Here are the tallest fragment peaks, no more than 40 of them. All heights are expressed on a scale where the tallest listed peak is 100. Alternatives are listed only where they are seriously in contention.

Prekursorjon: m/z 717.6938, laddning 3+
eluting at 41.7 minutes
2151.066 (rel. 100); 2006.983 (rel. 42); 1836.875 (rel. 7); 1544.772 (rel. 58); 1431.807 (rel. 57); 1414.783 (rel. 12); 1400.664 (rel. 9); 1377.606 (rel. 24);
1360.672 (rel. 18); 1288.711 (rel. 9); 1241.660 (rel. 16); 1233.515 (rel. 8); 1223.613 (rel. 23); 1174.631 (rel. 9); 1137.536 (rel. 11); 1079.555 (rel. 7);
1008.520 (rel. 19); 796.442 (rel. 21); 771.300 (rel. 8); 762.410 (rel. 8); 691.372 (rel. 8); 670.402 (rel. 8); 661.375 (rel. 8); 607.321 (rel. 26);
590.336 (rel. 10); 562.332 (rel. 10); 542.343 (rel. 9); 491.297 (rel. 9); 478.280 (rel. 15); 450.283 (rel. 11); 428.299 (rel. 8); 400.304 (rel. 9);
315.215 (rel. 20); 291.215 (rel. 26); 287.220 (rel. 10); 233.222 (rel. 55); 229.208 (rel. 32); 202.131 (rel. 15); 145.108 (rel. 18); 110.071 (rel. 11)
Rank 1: [iTRAQ4plex]-GLYEPSHGSAPDIAGQNK[iTRAQ4plex] and a sodium ion in place of a proton (+21.982 Da), position not fixed by the fragments
Match confidence: 90%
Competing matches: nothing close
Protein's organism: Neisseria gonorrhoeae
Ions assigned:
| m/z | ion |
|---|---|
| 291.22 | y1 |
| 590.34 | y4 |
| 661.38 | y5 |
| 1008.52 | y8 |
| 1079.56 | y9 |
| 1223.61 | y11 |
| 1360.67 | y12 |
| 1836.88 | y16 |
| 202.13 | b1 |
| 315.22 | b2 |
| 478.28 | b3 |
| 607.32 | b4 |
| 1377.61 | b12 |
| 287.22 | a2 |
| 450.28 | a3 |
| 2151.07 | prec |
| 110.07 | imm H |
| 145.11 | whole tag |

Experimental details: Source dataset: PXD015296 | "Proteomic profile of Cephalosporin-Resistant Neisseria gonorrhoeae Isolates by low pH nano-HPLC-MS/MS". The specimen is from Neisseria gonorrhoeae. The digest was prepared with trypsin. Note that the instrument was Q Exactive.